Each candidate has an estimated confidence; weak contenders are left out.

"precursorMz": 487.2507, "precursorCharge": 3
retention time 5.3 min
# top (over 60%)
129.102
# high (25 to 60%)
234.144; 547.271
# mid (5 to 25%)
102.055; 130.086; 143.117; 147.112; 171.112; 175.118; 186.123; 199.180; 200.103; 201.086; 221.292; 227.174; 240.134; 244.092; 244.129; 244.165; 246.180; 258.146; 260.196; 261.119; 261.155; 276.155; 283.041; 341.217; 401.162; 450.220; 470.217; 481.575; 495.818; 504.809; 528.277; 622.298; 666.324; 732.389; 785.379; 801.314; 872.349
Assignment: KAQAEAEGKPSESK
Confidence in the match: very strong, 99%
Not ruled out: none
Modified residues: none; Elemental formula: C60H102N18O24; Monoisotopic mass: 1458.7314 Da; Explained intensity: 53%; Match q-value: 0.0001; Residues whose order the peaks leave open: A2-E5, A6-E7, S11-E12
Peaks accounted for:
ion	m/z
immonium E	102.055
y1-H2O	129.102
y1-NH3	130.086
y1	147.112
y2	234.144
y4	450.220
p-NH3+++	481.575
b5	528.277
y5	547.271
y12-NH3++	622.298
y13++	666.324
y7	732.389
b8	785.379

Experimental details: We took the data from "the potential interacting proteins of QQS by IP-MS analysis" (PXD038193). The origin of the sample is Arabidopsis thaliana. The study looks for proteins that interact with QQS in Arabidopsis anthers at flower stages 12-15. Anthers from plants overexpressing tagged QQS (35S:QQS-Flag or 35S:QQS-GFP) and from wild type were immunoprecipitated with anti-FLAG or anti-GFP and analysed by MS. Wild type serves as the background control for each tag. Sample details: material: anthers; time: flower stage 12-15; genotype: QQS overexpression (35S:QQS-GFP); extract: anti-GFP immunoprecipitation. The sample was digested using trypsin. Acquired on LTQ with HCD.